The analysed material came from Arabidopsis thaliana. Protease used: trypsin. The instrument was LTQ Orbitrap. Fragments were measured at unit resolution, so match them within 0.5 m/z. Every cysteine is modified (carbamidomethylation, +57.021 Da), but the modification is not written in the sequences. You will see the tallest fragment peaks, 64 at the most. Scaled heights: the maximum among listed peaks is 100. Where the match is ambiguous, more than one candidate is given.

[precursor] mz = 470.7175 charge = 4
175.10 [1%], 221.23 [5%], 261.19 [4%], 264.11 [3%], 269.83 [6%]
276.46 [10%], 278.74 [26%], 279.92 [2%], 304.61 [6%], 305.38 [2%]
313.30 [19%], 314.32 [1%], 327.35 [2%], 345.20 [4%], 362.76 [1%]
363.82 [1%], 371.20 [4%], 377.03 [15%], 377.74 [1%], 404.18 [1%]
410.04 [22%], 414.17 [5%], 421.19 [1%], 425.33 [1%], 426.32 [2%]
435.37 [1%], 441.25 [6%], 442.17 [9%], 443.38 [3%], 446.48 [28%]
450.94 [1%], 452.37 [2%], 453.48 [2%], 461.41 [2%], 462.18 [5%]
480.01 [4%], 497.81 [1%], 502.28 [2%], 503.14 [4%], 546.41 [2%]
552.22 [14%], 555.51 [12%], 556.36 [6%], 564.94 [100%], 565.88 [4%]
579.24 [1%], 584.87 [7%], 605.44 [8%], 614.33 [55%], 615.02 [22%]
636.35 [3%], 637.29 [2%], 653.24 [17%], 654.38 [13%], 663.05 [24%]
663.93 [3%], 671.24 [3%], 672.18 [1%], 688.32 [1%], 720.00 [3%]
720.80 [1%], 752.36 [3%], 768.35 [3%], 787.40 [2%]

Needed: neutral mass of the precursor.
From (m/z − 1.00728) × 4 we get 1878.841 Da.

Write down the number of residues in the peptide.
14 amino acid residues.

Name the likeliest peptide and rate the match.
KFS(+79.97)PIVWDRDDHER
Posterior probability: 99%

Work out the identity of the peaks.
b2 at 276.46, b3-H3PO4 at 345.20, b6 2+ or y8 3+ at 377.03, y9 3+ or b10-H3PO4 3+ at 410.04, y3 at 441.25, parent-H3PO4 4+ at 446.48, b5-H3PO4 at 555.51, y8 2+ at 564.94, y9 2+ at 614.33, b5-NH3 at 636.35, b5-NH3 M+1 at 637.29, b5 or y5-H2O at 653.24, b10 2+ at 663.05, b6 at 752.36

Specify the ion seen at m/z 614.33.
m/z 614.33 is y9 2+: the last 9 residues (VWDRDDHER), charge 2+.

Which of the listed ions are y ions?
y3, y8 and y9.

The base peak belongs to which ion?
m/z 564.94 is y8 2+: the last 8 residues (WDRDDHER), charge 2+.